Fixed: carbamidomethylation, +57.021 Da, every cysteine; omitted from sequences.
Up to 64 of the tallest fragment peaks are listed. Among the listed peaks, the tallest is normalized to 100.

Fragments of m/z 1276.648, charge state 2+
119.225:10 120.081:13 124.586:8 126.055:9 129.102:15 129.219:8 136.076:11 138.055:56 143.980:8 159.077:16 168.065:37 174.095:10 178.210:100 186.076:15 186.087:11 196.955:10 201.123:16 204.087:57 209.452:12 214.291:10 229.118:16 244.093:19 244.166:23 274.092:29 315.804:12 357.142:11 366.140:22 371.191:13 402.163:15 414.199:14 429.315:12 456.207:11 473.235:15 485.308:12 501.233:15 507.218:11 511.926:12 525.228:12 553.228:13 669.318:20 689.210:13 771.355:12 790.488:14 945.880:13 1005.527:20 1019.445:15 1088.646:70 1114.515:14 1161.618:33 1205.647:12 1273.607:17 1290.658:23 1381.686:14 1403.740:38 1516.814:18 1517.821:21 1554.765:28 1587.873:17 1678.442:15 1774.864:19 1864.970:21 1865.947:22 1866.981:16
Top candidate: ASENVSVNYAIIEGVYDEIQIPK via the M+1 peak - moderate; or ASENVSVN[+0.9840]YAIIEGVYDEIQIPK - very weak
A deamidated peptide is hard to tell from a heavier isotope of the unmodified one.
Neutral mass: 2551.281 Da (M+1 peak)
Fragment assignments (first sequence): 244.17 [y2+]; 485.31 [y4+]; 1005.53 [y8+]; 1161.62 [y10+]; 1290.66 [y11+]; 1403.74 [y12+]; 1516.81 [y13+]; 1587.87 [y14+]; 1864.97 [y16+]; 159.08 [b2+]; 402.16 [b4+]; 501.23 [b5+]; 129.10 [y1-H2O+]; 669.32 [b7-H2O+]; 473.24 [a5+]; 371.19 [internal EIQ]; 507.22 [internal VYDE]; 136.08 [immonium Y]; 1517.82 [y13+ iso1]; 1865.95 [y16+ iso1]; 1866.98 [y16+ iso2]

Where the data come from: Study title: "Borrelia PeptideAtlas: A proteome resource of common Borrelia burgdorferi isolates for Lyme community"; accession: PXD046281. Source organism: Borreliella burgdorferi. Conditions of this sample: run type: fraction series; strain: B31-5A4; extract: total proteome, high pH reversed-phase fractionation; fraction: fraction 5.